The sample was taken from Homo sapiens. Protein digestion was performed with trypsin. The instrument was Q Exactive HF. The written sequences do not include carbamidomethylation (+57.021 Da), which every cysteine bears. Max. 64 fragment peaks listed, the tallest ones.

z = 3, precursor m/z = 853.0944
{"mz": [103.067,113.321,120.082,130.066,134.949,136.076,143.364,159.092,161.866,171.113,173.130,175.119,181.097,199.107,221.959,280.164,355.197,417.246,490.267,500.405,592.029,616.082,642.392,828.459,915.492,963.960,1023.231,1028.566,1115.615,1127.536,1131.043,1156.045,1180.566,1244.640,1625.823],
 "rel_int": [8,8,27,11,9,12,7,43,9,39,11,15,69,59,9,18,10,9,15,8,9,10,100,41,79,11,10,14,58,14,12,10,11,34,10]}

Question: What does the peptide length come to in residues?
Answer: Residue count: 22.

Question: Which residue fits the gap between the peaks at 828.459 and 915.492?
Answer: They sit 87.033 apart, and that matches serine (S) (residue mass 87.032).

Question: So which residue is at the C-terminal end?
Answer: Residue: arginine (R).

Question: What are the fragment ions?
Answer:
- 175.119: y_1 +R
- 417.246: y_3 +LE
- 642.392: y_5 +PK
- 828.459: y_7 +GE
- 915.492: y_8 +S
- 1028.566: y_9 +L
- 1115.615: y_10 +S
- 1244.640: y_11 +E
- 963.960: y_16^2
- 199.107: b_2 +PT
- 355.197: b_4 +VG
- 1127.536: b_10
- 181.097: b_2-H2O
- 280.164: b_3-H2O
- 171.113: a_2
- 120.082: imm(F)
- 136.076: imm(Y)
- 159.092: imm(W)

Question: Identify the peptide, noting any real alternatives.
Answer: {"PTVGYLFFSDWESLSGEPKLER": 0.99}